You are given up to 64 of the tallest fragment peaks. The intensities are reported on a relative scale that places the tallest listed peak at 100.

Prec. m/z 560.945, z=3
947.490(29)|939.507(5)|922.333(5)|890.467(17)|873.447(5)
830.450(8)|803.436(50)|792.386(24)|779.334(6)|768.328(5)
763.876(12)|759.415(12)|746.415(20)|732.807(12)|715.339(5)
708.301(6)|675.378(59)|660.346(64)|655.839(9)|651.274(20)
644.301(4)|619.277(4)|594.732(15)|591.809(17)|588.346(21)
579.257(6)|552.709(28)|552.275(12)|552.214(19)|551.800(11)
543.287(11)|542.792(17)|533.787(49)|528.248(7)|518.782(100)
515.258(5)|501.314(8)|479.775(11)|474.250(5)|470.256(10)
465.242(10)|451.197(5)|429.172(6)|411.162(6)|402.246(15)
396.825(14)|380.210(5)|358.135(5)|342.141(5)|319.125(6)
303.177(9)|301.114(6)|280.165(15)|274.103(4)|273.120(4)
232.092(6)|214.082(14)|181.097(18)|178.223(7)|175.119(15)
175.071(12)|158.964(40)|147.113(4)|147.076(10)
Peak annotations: 175.119: y1 +R | 543.287: y10²⁺ | 591.809: y11²⁺ +P | 655.839: y12²⁺ +Q | 763.876: y14²⁺ +SE | 792.386: y15²⁺ +G
Possible peptides:
#1 PGSEQPGRPGSHGYVR (prob. 85%)
#2 another sequence or form (prob. 15%)
Chemical formula: C71H109N25O23
Theoretical neutral mass: 1679.8128 Da
Intensity explained: 9%
Backbone bonds with an ion: 6 of 15
Organism: Mus musculus

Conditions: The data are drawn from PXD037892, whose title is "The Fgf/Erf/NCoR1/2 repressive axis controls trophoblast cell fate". The analysed material came from Mus musculus. Sample details: strain: TSGFP trophoblast stem cell line; material: trophoblast stem cells; genotype: Tbl1x-3xFlag overexpression; treatment: PD0325901; dose: 3 µM; extract: anti-FLAG co-immunoprecipitation of nuclear extract, on-bead digest; method: Orbitrap Fusion Lumos. The protease here was trypsin. Acquired with HCD fragmentation.